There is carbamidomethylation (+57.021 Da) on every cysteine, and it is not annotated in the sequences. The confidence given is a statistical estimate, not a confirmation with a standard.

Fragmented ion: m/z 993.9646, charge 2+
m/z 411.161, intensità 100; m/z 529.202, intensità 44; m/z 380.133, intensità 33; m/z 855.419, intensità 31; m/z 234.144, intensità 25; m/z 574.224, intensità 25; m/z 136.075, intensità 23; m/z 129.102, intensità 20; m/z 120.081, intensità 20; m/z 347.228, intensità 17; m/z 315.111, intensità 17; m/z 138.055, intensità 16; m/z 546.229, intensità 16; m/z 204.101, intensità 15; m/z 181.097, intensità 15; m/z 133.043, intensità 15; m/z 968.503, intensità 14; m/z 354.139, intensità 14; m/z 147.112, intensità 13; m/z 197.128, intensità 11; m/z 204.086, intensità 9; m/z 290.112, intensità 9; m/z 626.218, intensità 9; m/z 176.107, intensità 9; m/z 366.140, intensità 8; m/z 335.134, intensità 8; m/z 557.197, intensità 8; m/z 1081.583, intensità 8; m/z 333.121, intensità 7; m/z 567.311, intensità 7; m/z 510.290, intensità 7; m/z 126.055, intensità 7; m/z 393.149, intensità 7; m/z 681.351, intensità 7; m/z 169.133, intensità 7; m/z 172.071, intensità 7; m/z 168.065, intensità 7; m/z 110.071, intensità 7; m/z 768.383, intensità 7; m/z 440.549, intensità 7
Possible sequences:
1. (pyro)-QGANGYCATLISSNGYLSK [99%]
Modified residues: cyclisation to pyroglutamate on the N-terminus | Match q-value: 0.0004 | Protein: Polymeric immunoglobulin receptor (Pigr, P15083) | Location: 58-76
Peak assignments: 147.112 = y1 | 234.144 = y2 | 347.228 = y3 | 510.290 = y4 | 567.311 = y5 | 681.351 = y6 | 768.383 = y7 | 855.419 = y8 | 968.503 = y9 | 1081.583 = y10 | 354.139 = b4 | 411.161 = b5 | 574.224 = b6 | 129.102 = y1-H2O | 393.149 = b5-H2O | 557.197 = b6-NH3 | 546.229 = a6 | 172.071 = int NG | 315.111 = int CAT-H2O | 333.121 = int CAT | 335.134 = int NGY | 133.043 = Imm-C(cam) | 136.075 = Imm-Y

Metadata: Taxon: Rattus norvegicus. Conditions of this sample: method: nanoLC-MS/MS, data-dependent acquisition, label-free. Cleaved with trypsin.